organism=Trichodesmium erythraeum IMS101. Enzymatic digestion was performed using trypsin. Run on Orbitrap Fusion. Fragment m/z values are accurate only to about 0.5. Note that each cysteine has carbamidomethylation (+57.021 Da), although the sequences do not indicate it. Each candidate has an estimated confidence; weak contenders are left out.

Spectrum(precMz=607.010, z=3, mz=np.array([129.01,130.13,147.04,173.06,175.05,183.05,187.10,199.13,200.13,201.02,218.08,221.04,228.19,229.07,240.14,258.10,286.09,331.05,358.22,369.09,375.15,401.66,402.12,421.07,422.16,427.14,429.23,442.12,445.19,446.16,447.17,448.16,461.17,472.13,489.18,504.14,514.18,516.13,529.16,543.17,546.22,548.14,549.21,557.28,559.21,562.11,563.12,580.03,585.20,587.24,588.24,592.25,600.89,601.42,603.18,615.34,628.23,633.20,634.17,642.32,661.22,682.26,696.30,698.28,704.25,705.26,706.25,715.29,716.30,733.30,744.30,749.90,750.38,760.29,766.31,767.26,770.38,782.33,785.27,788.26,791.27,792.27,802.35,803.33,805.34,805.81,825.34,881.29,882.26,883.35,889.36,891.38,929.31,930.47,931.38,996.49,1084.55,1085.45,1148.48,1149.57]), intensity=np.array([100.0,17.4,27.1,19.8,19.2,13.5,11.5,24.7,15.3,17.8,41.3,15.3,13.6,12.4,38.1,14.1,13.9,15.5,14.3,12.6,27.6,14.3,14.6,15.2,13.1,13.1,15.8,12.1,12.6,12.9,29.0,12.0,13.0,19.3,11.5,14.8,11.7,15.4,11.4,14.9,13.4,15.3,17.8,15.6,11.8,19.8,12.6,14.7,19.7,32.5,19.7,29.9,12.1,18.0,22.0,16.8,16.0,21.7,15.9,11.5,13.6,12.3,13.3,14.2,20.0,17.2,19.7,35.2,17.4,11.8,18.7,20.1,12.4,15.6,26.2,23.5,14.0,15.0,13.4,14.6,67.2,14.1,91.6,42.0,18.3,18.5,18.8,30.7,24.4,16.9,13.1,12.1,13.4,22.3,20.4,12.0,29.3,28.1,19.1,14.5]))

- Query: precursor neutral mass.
  Mass (neutral) 1818.008 Da, computed as (m/z − 1.00728) × 3.

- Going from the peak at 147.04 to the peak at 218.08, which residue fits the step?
  The gap amounts to 71.04; the matching residue is alanine (A) at residue mass 71.04.

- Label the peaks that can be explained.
  147.04 -> y1 +K, 218.08 -> y2 +A, 445.19 -> y4 +NL, 592.25 -> y5 +F, 802.35 -> y7 +PI, 930.47 -> y8 +K, 580.03 -> y10^2 +VE, 514.18 -> b5, 661.22 -> b6 +M[Oxidation], 760.29 -> b7 +V, 889.36 -> b8 +E, 201.02 -> y2-NH3, 427.14 -> y4-H2O, 240.14 -> b2-NH3, 129.01 -> y1-H2O or b2^2, 331.05 -> b6^2 or y3, 803.33 -> y7 M+1

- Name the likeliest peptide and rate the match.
  KQSLGM[Oxidation]VEKPIFNLAK (confident)